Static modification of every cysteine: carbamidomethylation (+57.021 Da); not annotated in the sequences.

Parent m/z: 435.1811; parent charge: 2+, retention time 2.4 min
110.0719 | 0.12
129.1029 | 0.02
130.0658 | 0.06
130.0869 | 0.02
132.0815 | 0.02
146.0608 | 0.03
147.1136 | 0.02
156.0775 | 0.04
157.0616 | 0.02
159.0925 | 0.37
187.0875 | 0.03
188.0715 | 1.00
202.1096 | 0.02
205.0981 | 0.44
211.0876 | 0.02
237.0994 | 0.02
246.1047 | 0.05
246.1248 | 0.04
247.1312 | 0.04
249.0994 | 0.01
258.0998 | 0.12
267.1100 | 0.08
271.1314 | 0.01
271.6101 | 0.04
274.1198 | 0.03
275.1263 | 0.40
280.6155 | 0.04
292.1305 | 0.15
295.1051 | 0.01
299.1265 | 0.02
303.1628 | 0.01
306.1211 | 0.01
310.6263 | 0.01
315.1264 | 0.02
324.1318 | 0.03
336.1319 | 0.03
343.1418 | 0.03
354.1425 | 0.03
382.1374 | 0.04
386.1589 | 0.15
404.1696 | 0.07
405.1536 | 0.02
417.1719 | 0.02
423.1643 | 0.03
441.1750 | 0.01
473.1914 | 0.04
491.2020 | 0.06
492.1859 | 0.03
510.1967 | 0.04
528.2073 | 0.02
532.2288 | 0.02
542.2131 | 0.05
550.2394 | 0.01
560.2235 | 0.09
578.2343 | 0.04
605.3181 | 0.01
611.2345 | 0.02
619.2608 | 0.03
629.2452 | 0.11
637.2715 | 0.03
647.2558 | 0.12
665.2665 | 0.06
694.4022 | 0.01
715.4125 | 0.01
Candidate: HHESSSW
Match probability: 0.99
Share of listed intensity explained: 55% | Backbone bonds with an ion: 5 of 6 | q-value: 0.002 | Protein: Hornerin (HRNR, Q86YZ3) | Protein's organism: Homo sapiens | Neutral mass: 868.348 Da | Termini: one end was not made by the enzyme | Residues the ladder does not order: none
Assignments: 205.0981 -> y1, 292.1305 -> y2, 275.1263 -> b2, 404.1696 -> b3, 491.2020 -> b4, 246.1047 -> b4++, 578.2343 -> b5, 665.2665 -> b6, 187.0875 -> y1-H2O, 274.1198 -> y2-H2O, 386.1589 -> b3-H2O, 473.1914 -> b4-H2O, 237.0994 -> b4-H2O++, 560.2235 -> b5-H2O, 280.6155 -> b5-H2O++, 647.2558 -> b6-H2O, 324.1318 -> b6-H2O++, 247.1312 -> a2, 550.2394 -> a5, 637.2715 -> a6, 249.0994 -> internal HE-H2O, 267.1100 -> internal HE, 336.1319 -> internal HES-H2O, 354.1425 -> internal HES, 441.1750 -> internal HESS, 110.0719 -> immonium H, 159.0925 -> immonium W

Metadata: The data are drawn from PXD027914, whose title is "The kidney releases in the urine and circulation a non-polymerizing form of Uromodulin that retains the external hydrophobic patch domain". Organism(s): Homo sapiens. The sample: method: Orbitrap Fusion Lumos, chymotrypsin digest, EThcD. The digestion used chymotrypsin. Tandem mass spectra were obtained by HCD.